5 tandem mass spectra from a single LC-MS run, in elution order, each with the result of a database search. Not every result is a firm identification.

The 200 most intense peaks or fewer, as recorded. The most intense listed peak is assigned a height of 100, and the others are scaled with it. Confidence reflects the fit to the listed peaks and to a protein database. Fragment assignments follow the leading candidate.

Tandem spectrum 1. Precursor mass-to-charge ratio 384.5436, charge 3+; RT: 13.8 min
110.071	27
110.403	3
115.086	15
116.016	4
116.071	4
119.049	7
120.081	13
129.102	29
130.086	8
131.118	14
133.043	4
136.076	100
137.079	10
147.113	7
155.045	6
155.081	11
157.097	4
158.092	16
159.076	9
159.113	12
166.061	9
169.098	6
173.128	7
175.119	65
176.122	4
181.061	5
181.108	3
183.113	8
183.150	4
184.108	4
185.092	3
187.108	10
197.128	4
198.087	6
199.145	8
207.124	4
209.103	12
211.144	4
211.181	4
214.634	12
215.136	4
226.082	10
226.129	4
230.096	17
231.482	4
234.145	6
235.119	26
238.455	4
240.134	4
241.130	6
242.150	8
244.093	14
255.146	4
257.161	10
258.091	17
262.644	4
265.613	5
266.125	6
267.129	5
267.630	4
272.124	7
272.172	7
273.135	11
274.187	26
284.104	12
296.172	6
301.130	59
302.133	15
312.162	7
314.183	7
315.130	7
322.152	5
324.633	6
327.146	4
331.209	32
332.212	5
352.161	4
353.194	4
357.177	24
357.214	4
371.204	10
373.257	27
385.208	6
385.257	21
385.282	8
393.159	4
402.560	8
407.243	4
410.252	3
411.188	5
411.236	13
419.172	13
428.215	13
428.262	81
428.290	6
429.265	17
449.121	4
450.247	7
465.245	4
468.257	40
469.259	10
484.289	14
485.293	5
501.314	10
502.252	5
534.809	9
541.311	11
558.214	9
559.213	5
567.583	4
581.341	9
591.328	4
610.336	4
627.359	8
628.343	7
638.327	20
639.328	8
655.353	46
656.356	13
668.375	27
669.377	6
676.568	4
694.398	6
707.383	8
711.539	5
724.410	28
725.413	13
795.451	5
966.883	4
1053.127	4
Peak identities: 175.119 -> y1 +R; 274.187 -> y2 +V; 373.257 -> y3 +V; 501.314 -> y4 +Q; 627.359 -> y6 +S[-18.0106]G; 314.183 -> y6^2+; 724.410 -> y7 +P; 795.451 -> y8 +A; 242.150 -> b2 +LQ; 357.177 -> b3 +D; 428.215 -> b4 +A; 158.092 -> y1-17; 257.161 -> y2-17; 484.289 -> y4-17; 541.311 -> y5-17; 610.336 -> y6-17; 707.383 -> y7-17; 411.188 -> b4-17; 315.130 -> QDA internal; 352.161 -> PS[-18.0106]GQ internal; 176.122 -> y1 isotope; 485.293 -> y4-17 isotope; 725.413 -> y7 isotope
Candidate: LQDAPS[-18.0106]GQVVR
Est. probability: 90%
Mods: dehydration on S6
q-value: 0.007

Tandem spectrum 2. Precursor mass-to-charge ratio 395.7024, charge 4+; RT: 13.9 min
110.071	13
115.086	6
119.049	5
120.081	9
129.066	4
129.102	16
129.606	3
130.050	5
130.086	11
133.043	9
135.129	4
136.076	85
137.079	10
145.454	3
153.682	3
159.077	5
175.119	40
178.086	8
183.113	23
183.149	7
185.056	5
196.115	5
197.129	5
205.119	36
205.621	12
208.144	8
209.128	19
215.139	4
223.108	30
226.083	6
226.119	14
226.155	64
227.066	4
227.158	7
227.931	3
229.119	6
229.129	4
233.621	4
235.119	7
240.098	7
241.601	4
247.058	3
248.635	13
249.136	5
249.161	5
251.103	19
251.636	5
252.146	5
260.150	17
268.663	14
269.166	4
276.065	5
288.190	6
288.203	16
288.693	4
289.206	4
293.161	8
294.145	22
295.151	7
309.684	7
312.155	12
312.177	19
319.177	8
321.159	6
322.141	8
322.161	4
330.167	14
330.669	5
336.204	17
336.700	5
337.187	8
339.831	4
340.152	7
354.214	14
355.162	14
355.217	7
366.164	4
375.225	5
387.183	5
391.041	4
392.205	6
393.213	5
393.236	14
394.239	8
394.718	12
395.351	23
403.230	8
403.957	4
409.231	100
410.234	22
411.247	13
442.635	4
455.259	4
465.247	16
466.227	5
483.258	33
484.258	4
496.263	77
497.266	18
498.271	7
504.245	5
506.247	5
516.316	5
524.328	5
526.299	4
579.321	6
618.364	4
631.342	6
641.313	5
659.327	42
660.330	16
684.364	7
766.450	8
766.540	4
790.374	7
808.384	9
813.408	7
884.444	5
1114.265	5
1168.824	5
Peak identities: -
Candidate: none found

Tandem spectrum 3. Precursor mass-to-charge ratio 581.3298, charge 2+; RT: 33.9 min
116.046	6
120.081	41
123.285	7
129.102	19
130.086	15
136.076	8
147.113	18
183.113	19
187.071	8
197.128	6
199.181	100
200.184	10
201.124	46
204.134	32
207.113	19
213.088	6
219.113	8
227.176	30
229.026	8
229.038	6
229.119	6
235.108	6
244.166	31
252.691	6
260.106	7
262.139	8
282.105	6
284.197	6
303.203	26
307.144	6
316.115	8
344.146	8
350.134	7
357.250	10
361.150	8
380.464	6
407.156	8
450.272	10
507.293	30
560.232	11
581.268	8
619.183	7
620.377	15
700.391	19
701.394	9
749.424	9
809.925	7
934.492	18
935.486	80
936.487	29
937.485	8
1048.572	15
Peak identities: -
Candidate: not identified

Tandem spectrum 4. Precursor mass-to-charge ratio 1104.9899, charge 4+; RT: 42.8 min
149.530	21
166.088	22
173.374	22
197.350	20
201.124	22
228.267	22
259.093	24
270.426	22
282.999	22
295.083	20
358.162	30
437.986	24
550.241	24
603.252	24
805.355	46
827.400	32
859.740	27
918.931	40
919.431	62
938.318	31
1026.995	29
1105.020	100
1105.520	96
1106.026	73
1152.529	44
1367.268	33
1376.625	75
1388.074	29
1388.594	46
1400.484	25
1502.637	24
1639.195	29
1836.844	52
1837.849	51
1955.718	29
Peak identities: 805.355 -> y6; 1152.529 -> y9 +YAI; 1376.625 -> y11 +SH; 1836.844 -> y15; 918.931 -> y15^2+; 259.093 -> b2 +EE; 358.162 -> b3 +V; 919.431 -> y15^2+ isotope; 1837.849 -> y15 isotope
Candidate: EEVVTVGN[+0.9840]SVDQGLSQPTDDSC[+57.0215]FDPYTVSHYAIGEEWER
Est. probability: 35%
Also possible: EEVVTVGNSVDQ[+0.9840]GLSQPTDDSC[+57.0215]FDPYTVSHYAIGEEWER - 10%; EEVVTVGNSVDQGLSQ[+0.9840]PTDDSC[+57.0215]FDPYTVSHYAIGEEWER - 10%; EEVVTVGNSVDQGLSQPTDDSC[+57.0215]FDPYTVSHYAIGEEWER via the M+1 peak - 5%
The 1 Da shift has two readings: isotope or deamidation.

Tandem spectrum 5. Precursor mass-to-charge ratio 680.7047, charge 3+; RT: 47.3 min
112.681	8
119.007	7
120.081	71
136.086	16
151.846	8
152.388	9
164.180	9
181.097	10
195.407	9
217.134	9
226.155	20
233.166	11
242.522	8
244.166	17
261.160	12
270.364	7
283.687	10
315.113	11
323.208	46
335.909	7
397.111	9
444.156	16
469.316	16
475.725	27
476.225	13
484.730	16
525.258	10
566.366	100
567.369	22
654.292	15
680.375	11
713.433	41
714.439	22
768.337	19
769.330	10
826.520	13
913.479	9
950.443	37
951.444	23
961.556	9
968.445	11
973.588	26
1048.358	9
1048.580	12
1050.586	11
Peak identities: 244.166 -> y2 +PK; 469.316 -> y4 +PK; 566.366 -> y5 +P; 283.687 -> y5^2+; 713.433 -> y6 +F; 826.520 -> y7 +I; 973.588 -> y8 +F; 315.113 -> b2 +[+57.0215]-C[+57.0215]P; 444.156 -> b3 +E; 654.292 -> b5 +PL; 768.337 -> b7 +GG; 968.445 -> b9 +LS; 226.155 -> y2-18; 950.443 -> b9-18; 233.166 -> FI-28 internal; 261.160 -> FI internal; 323.208 -> PPK internal; 120.081 -> imm F; 567.369 -> y5 isotope; 714.439 -> y6 isotope; 951.444 -> b9-18 isotope
Candidate: [+57.0215]-C[+57.0215]PEPLGGLSVFIFPPKPK
Est. probability: 70%

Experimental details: Proteolysis was carried out with trypsin. Tandem mass spectra were obtained on Q Exactive.